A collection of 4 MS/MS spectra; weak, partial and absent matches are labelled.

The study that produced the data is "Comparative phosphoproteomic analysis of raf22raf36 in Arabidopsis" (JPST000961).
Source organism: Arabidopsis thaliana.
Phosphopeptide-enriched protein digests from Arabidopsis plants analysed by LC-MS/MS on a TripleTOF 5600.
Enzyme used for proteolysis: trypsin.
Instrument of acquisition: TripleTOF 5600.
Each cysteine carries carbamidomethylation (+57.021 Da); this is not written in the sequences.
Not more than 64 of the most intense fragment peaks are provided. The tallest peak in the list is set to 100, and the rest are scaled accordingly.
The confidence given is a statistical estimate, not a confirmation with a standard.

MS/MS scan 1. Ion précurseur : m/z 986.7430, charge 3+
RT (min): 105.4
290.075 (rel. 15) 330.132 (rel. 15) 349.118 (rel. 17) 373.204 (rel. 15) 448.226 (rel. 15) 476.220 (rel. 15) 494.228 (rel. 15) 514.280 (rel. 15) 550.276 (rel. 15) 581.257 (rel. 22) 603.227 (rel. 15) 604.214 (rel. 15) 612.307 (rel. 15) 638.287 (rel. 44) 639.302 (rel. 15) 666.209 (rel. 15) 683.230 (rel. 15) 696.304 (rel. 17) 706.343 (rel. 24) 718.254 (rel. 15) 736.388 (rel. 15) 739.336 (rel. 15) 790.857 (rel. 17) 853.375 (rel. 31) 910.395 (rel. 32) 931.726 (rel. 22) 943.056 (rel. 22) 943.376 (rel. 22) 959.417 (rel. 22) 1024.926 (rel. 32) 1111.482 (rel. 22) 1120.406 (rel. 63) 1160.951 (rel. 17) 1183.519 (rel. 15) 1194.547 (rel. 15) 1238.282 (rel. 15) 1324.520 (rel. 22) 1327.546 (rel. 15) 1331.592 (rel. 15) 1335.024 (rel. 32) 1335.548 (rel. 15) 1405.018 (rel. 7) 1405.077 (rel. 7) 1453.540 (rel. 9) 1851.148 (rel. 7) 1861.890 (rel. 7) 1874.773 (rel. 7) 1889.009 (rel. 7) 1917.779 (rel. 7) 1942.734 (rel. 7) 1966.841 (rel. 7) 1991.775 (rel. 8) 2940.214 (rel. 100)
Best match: EAENCDCLQGFQVCHSLGGGTGSGM(ox)GTL (prob. 90%)
Identified fragments: 330.132: b3, 349.118: internal GSGM(ox), 476.220: y5-18, 494.228: y5, 581.257: y6, 604.214: b5, 638.287: y7, 739.336: y8, 853.375: y10, 910.395: y11, 1024.926: b17^2, 1111.482: y22-18^2, 1120.406: b9, 1160.951: b21^2, 1335.024: b25^2, 1405.077: b27-18^2, 1966.841: y20

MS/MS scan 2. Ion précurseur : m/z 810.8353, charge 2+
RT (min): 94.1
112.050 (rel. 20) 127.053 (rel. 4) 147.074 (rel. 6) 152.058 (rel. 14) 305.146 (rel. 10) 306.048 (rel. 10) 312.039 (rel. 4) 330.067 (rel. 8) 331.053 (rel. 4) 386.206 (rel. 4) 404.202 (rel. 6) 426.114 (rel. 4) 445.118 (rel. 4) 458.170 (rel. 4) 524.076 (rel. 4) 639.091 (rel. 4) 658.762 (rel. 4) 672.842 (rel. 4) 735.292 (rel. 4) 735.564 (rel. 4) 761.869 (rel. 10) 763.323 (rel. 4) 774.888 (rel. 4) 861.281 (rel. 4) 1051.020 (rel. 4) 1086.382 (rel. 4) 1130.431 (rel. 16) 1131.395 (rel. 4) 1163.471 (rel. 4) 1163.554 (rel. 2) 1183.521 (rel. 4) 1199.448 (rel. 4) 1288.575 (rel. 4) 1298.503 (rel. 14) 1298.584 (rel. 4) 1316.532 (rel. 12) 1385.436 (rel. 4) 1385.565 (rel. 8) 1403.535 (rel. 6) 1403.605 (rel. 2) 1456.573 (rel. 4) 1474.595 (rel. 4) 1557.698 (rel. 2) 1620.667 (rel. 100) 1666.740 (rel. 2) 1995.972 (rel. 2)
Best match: GNNGDVHS(ph)PTASVSAQ (prob. 70%); else something unlisted (prob. 30%)
Identified fragments: 147.074: y1, 305.146: y3, 386.206: y4-18, 458.170: b5, 658.762: b13^2, 763.323: b8-98, 861.281: b8, 1130.431: b11, 1199.448: b12-18, 1298.503: b13-18, 1316.532: b13, 1385.565: b14-18, 1403.535: b14, 1456.573: b15-18, 1474.595: b15, 1620.667: p

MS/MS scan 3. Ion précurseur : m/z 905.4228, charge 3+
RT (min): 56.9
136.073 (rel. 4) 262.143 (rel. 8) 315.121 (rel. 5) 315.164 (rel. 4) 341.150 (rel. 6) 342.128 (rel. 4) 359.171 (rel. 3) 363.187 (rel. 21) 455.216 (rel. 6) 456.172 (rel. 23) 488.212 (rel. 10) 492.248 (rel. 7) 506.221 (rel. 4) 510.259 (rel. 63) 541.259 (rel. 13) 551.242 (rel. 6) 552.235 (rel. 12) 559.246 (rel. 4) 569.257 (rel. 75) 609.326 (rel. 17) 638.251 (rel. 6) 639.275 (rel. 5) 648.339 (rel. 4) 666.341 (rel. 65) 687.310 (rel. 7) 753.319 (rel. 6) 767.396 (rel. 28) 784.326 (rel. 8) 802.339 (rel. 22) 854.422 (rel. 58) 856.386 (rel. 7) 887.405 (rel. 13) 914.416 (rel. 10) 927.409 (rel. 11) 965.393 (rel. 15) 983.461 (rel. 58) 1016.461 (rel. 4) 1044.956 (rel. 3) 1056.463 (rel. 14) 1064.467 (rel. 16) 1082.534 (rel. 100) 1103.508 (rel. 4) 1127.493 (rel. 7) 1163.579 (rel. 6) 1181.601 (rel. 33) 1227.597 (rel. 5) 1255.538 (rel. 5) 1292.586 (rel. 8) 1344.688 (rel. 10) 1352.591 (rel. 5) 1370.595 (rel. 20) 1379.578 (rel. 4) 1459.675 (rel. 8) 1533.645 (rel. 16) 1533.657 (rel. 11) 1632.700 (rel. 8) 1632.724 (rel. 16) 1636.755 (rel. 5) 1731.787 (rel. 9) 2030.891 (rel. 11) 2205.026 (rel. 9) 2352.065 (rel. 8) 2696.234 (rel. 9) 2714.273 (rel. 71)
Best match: NPEDIPW(kyn)AEAGADYVVESTGVFTDK (prob. 90%)
Identified fragments: 136.073: imm. Y, 262.143: y2, 341.150: b3, 342.128: internal PED, 359.171: internal PW(kyn)A, 363.187: y3, 455.216: internal PEDI, 456.172: b4, 488.212: internal PW(kyn)AE, 492.248: y4-18, 510.259: y4, 541.259: a5, 551.242: b5-18, 552.235: b5-17, 569.257: b5, 609.326: y5, 648.339: y6-18, 666.341: y6, 767.396: y7, 854.422: y8, 856.386: b7, 927.409: b8, 983.461: y9, 1016.461: y19-17^2, 1056.463: b9, 1082.534: y10, 1127.493: b10, 1163.579: y11-18, 1181.601: y11, 1255.538: b12, 1344.688: y12, 1352.591: b13-18, 1370.595: b13, 1459.675: y13, 1533.645: b14, 1632.724: b15, 1731.787: b16, 2030.891: b19-18, 2205.026: b21, 2352.065: b22

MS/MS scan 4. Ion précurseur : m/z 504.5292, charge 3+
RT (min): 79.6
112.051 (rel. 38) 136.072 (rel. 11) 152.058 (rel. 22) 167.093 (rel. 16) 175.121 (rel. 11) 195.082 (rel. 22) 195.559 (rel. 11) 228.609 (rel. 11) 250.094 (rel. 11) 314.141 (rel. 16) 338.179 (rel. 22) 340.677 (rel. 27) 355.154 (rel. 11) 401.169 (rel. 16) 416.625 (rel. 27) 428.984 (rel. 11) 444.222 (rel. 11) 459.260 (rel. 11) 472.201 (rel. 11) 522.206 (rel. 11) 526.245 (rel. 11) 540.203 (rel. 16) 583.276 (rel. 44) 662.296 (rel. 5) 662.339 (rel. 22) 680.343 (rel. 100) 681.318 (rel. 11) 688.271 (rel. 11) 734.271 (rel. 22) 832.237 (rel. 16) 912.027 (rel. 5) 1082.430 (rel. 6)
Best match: HGHS(ph)MSDPGSTYR (prob. 70%); else HGHSMS(ph)DPGSTYR (prob. 15%); else something unlisted (prob. 15%)
Positional isomers that this scan does not fully resolve.
Identified fragments for the first candidate: 167.093: a2, 175.121: y1, 314.141: b3-18, 338.179: y2, 340.677: y6^2, 401.169: b4-98, 416.625: b7^2, 583.276: y5, 680.343: y6, 734.271: b7-98, 832.237: b7